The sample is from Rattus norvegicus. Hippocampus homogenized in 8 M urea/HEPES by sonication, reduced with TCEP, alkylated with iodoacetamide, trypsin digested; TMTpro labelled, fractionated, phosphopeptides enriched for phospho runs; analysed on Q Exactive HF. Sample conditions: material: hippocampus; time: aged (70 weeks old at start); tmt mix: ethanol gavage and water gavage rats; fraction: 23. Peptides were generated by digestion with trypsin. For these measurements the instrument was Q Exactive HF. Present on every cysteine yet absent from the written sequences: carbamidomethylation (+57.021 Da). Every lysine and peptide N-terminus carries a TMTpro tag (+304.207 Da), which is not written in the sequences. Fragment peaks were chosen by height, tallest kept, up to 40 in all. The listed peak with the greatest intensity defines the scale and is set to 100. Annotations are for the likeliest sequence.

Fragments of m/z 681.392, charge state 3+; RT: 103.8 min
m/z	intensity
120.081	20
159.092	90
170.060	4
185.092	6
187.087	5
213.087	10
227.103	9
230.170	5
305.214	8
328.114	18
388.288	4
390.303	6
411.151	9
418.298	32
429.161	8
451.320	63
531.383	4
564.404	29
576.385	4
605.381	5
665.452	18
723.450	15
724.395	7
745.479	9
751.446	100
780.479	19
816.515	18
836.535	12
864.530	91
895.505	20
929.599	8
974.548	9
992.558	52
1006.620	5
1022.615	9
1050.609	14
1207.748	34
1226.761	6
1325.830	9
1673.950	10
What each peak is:
y1	451.320
y2	564.404
y3	665.452
y4	780.479
y5	895.505
y6	992.558
b1	418.298
b3	751.446
b4	864.530
b5	1050.609
y6-H2O	974.548
a1	390.303
a2	576.385
a3	723.450
a4	836.535
a5	1022.615
int PD-CO	185.092
int PD	213.087
int PDD	328.114
int PDDT	429.161
Imm-F	120.081
Imm-W	159.092
whole tag	305.214
Plausible peptides:
- LWFLWPDDTLK (prob. 0.99)
Modifications: only the fixed ones
Elemental formula: C88[13C]14H150N16[15N]4O23
Monoisotopic mass: 2041.1534 Da
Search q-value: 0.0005
Neutral mass: 2041.154 Da